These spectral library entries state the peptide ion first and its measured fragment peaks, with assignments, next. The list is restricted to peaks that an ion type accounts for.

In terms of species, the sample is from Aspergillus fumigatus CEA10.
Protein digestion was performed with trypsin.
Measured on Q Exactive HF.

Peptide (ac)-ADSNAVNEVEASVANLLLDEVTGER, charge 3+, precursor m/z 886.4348
158.09	97	y1-17
175.12	426	y1
186.09	108	internal NA
201.09	88	a2
202.08	99	internal SN
216.10	109	internal NE-28
226.08	92	internal NE-18
229.08	398	b2
244.09	240	internal NE
285.16	99	internal NAV
288.12	82	a3
298.10	158	b3-18
299.10	149	internal DSN-18
299.17	110	internal ANL
316.12	239	b3
317.11	108	internal DSN
343.16	191	internal VNE
361.18	168	y3
412.15	261	b4-18
430.16	302	b4
462.23	166	y4
472.21	86	internal NEVE
483.18	87	b5-18
501.19	999	b5
561.30	187	y5
600.26	109	b6
690.34	411	y6
805.37	370	y7
918.45	620	y8
1031.53	486	y9
1329.69	233	y12
1428.79	86	y13
Confidence: confident